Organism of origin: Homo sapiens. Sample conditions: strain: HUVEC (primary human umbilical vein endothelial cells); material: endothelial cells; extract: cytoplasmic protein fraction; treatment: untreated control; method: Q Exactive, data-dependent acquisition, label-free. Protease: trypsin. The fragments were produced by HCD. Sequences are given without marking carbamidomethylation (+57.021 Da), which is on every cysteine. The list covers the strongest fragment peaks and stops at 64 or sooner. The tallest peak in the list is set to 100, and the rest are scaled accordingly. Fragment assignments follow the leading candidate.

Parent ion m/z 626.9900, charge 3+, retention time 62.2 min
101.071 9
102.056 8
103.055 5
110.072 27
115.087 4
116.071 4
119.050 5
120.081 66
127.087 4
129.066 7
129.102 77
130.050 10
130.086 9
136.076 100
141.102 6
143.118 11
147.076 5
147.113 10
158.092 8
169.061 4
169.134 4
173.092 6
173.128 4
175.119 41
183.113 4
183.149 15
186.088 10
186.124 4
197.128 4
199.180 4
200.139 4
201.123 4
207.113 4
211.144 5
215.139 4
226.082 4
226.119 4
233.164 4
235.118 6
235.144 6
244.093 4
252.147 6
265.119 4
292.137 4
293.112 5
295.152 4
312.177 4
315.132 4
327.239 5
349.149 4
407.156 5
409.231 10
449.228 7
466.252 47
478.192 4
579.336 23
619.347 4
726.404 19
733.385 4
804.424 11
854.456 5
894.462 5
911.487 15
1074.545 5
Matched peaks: Imm-Q at 101.071 | Imm-E at 102.056 | Imm-H at 110.072 | Imm-F at 120.081 | Imm-Y at 136.076 | y1-NH3 at 158.092 | y1 at 175.119 | internal NA at 186.088 | b2-NH3 at 211.144 | internal EN-H2O at 226.082 | internal PH at 235.118 | internal EN at 244.093 | internal YE-CO at 265.119 | internal YE at 293.112 | y2-NH3 at 295.152 | y2 at 312.177 | internal ENA at 315.132 | b3 at 327.239 | internal NAY at 349.149 | internal YEN at 407.156 | y3 at 409.231 | y4-NH3 at 449.228 | y4 at 466.252 | internal YENA at 478.192 | y5 at 579.336 | b5 at 619.347 | y6 at 726.404 | b6 at 733.385 | b7 at 804.424 | y7 at 854.456 | y8-NH3 at 894.462 | y8 at 911.487 | y9 at 1074.545
Assignment: KVVYENAYGQFIGPHR as its M+1 isotope
Confidence: favoured
Runners-up: KVVYEN[Deamidated]AYGQFIGPHR (outside chance)
Deamidation and a 13C precursor both add about 1 Da.
Protein match: Thioredoxin reductase 1, cytoplasmic (TXNRD1, Q16881)